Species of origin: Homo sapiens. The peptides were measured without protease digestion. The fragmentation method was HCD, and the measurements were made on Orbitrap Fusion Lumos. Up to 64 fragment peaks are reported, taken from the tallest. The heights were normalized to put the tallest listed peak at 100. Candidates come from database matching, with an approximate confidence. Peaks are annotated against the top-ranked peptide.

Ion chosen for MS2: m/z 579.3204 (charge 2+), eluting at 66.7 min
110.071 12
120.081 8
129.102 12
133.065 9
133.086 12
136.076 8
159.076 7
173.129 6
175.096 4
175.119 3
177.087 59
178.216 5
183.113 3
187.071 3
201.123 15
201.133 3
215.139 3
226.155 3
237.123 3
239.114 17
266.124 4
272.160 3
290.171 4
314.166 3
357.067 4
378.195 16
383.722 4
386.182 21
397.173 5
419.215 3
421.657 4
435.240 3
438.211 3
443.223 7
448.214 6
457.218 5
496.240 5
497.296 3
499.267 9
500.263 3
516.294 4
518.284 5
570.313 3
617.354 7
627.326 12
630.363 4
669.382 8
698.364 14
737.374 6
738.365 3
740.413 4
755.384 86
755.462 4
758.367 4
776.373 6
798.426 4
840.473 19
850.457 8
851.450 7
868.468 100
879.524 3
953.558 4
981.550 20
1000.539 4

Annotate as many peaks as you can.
[(177.087, "y2+ +SA"), (290.171, "y3+ +L"), (239.114, "b2+ +TH"), (386.182, "b3+ +F"), (499.267, "b4+ +I"), (627.326, "b5+ +Q"), (314.166, "b5++"), (698.364, "b6+ +A"), (755.384, "b7+ +G"), (378.195, "b7++"), (868.468, "b8+ +L"), (981.550, "b9+ +L"), (159.076, "y2-H2O+"), (272.160, "y3-H2O+"), (737.374, "b7-H2O+"), (850.457, "b8-H2O+"), (840.473, "a8+"), (953.558, "a9+"), (570.313, "precursor-H2O++"), (173.129, "int LS-CO"), (183.113, "int LS-H2O"), (201.123, "int LS"), (110.071, "imm(H)"), (120.081, "imm(F)")]

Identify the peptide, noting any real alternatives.
1. THFIQAGLLSA - 99%

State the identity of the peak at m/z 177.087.
What appears at m/z 177.087 is y2+, namely the last 2 residues (SA), charge 1+.

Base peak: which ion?
m/z 868.468 represents b8+, namely the first 8 residues (THFIQAGL), charge 1+.